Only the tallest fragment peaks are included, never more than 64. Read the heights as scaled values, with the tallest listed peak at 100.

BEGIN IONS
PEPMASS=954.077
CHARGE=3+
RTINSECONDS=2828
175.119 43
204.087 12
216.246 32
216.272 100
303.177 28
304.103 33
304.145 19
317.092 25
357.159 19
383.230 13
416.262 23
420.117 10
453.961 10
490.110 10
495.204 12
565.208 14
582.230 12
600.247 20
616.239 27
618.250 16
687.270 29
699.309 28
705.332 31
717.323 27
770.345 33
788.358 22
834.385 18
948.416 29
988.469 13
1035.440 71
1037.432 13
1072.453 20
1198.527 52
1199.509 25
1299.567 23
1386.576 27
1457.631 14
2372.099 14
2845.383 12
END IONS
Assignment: SSC[Carbamidomethyl]PSVVAPVC[Carbamidomethyl]GSDASTYSNEC[Carbamidomethyl]ELQR - 99%
Mods: carbamidomethylation on C3, carbamidomethylation on C11 and carbamidomethylation on C22; Formula: C114H182N34O46S3; Theoretical neutral mass: 2859.2110 Da; Bond coverage: 14 of 25; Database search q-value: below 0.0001; Protein match: Agrin (AGRN, A0A3Q1LTY7); Measured neutral mass: 2859.209 Da
Marked peaks:
ion	m/z
y1	175.119
y2	303.177
y3	416.262
y5	705.332
y6	834.385
y7	948.416
y8	1035.440
y9	1198.527
y10	1299.567
y11	1386.576
y12	1457.631
y19^2	1072.453
b6	618.250
b7	717.323
b8	788.358
b3-18	317.092
b6-18	600.247
b7-18	699.309
b8-18	770.345
internal-PVC[Carbamidomethyl]	357.159
internal-PSVV	383.230
internal-C[Carbamidomethyl]GSD	420.117
internal-PVC[Carbamidomethyl]GSD	616.239

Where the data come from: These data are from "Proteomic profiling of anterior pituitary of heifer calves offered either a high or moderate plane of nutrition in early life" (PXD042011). Species: Bos taurus. Sample conditions: material: anterior pituitary; time: 21 weeks of age. Digestion of the proteins employed trypsin. Note that the data were acquired on Q Exactive HF with HCD fragmentation.